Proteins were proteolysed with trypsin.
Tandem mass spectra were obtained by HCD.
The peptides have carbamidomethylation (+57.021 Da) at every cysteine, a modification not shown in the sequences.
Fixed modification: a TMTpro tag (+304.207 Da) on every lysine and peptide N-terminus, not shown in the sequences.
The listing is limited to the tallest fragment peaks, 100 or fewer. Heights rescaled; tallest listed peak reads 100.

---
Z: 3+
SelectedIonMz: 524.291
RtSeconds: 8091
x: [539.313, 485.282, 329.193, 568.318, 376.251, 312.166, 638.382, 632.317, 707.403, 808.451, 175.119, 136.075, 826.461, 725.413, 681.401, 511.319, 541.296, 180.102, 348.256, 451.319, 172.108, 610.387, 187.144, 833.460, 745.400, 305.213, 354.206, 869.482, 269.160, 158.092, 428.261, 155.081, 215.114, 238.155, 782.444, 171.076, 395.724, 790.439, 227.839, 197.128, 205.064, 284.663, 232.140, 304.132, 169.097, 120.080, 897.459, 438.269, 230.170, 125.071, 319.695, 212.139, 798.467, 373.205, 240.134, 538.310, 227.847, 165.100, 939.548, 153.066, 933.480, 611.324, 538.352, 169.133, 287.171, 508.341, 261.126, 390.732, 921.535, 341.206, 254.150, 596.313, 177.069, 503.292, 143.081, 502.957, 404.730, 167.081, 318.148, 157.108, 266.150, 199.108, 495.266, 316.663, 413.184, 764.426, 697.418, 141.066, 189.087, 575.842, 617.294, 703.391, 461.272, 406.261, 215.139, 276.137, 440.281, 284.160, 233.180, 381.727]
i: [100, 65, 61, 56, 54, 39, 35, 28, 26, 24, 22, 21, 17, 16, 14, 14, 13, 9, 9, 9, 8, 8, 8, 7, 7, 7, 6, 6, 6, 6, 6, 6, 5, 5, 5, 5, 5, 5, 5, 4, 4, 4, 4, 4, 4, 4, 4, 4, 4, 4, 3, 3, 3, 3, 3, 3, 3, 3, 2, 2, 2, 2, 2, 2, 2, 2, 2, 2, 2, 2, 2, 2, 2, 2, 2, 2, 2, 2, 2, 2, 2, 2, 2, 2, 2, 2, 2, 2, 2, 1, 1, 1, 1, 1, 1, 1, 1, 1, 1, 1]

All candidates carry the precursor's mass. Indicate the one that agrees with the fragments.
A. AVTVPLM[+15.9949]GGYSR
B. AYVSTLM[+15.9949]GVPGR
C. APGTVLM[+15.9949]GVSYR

The answer is B. How many b and y ions match? 2 for A, 17 for B and 2 for C.

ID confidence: 0.99
Ion assignments: 136.08: Imm-Y | 155.08: int(PG) | 157.11: y1-H2O | 158.09: y1-NH3 | 165.10: y3++ | 169.13: int(VP-CO) | 171.08: int(ST-H2O) | 175.12: y1 | 177.07: int(M[+15.9949]G-CO) | 187.14: int(TL-CO) | 189.09: int(ST) | 197.13: int(VP) | 205.06: int(M[+15.9949]G) | 215.11: y2-NH3 | 215.14: int(TL) | 232.14: y2 | 254.15: int(GVP) | 261.13: int(LM[+15.9949]) | 284.66: y6-CH4SO++ | 304.13: int(M[+15.9949]GV) | 305.21: intact tag | 312.17: y3-NH3 | 316.66: y6++ | 318.15: int(LM[+15.9949]G) | 329.19: y3 | 341.21: y7-CH4SO++ | 348.26: a1 | 373.21: y7++ | 376.25: b1 | 428.26: y4 | 485.28: y5 | 502.96: parent-CH4SO+++ | 503.29: parent-CH4SO+++ isotope | 511.32: a2 | 539.31: b2 | 568.32: y6-CH4SO | 610.39: a3 | 632.32: y6 | 638.38: b3 | 681.40: y7-CH4SO | 697.42: a4 | 707.40: b4-H2O | 725.41: b4 | 745.40: y7 | 782.44: y8-CH4SO | 798.47: a5 | 808.45: b5-H2O | 826.46: b5 | 869.48: y9-CH4SO | 921.54: b6-H2O | 933.48: y9 | 939.55: b6